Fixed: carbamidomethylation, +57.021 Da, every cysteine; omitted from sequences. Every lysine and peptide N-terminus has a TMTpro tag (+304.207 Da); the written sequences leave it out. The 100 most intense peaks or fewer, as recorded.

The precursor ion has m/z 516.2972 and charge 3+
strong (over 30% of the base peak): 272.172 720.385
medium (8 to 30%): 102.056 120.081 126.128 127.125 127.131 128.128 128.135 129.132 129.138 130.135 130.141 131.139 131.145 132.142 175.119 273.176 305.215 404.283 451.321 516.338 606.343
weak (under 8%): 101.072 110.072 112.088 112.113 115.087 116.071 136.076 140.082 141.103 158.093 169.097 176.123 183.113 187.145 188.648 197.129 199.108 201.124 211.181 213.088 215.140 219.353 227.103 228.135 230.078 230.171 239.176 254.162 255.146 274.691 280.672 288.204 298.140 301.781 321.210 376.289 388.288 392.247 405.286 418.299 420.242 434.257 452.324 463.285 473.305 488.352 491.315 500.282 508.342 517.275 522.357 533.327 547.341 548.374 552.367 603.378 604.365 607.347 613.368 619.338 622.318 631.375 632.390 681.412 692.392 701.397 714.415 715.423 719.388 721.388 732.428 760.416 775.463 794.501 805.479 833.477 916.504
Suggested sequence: VSDNITLLDPR
Reliability: near certain
Modified residues: only the fixed ones; Formula: C61[13C]7H116N16[15N]2O22; Monoisotopic mass: 1545.8687 Da; Share of listed intensity explained: 75%; Cleavages seen: 9 of 10
Fragment annotation:
- y2, 272.17
- b4, 720.39
- reporter ion, 128.13
- reporter ion, 131.15
- y1, 175.12
- reporter ion, 132.14
- reporter ion, 130.14
- reporter ion, 126.13
- reporter ion, 129.14
- reporter ion, 129.13
- reporter ion, 130.14
- b3, 606.34
- reporter ion, 128.14
- reporter ion, 127.13
- b1, 404.28
- reporter ion, 131.14
- reporter ion, 127.13
- whole tag, 305.22
- y2 iso1, 273.18
- int(IT-CO), 187.15
- b4 iso1, 721.39
- y2-NH3, 255.15
- y6, 714.42
- a1, 376.29
- b2, 491.32
- a4, 692.39
- y1-NH3, 158.09
- b3 iso1, 607.35
- y5, 613.37
- y2-H2O, 254.16
- int(IT), 215.14
- int(DN), 230.08
- imm R-NH3, 112.09
- int(DP), 213.09
- b6-H2O, 916.50
- b2-H2O, 473.31
- y6 iso1, 715.42
- int(IT-H2O), 197.13
- b5, 833.48
- int(NI), 228.14
- y4, 500.28
- b1 iso1, 405.29
- y1 iso1, 176.12
- a5, 805.48

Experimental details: The sample was taken from Arabidopsis thaliana. Conditions of this sample: material: seedlings; medium: MS solid medium. Enzyme: trypsin. For these measurements the instrument was Q Exactive HF and fragmentation was done by HCD.